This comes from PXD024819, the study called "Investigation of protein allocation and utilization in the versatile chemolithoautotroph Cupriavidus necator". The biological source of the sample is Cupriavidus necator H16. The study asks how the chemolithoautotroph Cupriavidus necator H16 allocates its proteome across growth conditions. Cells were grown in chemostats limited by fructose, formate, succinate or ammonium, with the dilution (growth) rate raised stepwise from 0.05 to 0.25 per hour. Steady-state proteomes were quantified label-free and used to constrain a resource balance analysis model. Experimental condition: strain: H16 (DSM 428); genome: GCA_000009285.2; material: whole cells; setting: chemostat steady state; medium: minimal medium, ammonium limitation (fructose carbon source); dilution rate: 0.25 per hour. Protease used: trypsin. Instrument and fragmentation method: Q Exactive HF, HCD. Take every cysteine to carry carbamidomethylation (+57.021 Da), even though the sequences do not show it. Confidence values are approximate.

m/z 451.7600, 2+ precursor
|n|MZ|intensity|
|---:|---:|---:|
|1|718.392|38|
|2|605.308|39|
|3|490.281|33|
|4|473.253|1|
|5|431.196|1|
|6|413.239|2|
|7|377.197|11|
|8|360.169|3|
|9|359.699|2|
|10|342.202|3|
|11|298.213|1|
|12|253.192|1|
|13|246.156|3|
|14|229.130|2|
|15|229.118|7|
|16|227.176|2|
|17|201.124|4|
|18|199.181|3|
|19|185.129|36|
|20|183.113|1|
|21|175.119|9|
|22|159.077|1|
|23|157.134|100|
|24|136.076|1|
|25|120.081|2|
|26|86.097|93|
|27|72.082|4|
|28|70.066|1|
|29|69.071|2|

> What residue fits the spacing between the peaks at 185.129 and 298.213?
Observed 113.084, residue mass 113.084, matched to leucine or isoleucine (L/I).

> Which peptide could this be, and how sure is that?
AIIDIMAR, 99%

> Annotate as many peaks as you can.
86.097 -> immonium L/I | 157.134 -> a2 | 175.119 -> y1 | 185.129 -> b2 | 199.181 -> int(II-CO) | 201.124 -> int(ID-CO) | 227.176 -> int(II) | 229.118 -> int(ID) | 229.130 -> y2-NH3 | 246.156 -> y2 | 298.213 -> b3 | 342.202 -> int(IID) | 359.699 -> y6 2+ | 360.169 -> y3-NH3 | 377.197 -> y3 | 413.239 -> b4 | 431.196 -> int(DIMA) | 473.253 -> y4-NH3 | 490.281 -> y4 | 605.308 -> y5 | 718.392 -> y6

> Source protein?
Phosphoglycerate kinase, chromosomal (cbbKC, P50319), residues 265 to 272.

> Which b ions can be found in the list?
b2, b3 and b4.

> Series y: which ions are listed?
y1, y2, y3, y4, y5 and y6.

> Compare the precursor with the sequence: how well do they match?
-0.1 ppm, based on a calculated m/z of 451.7600.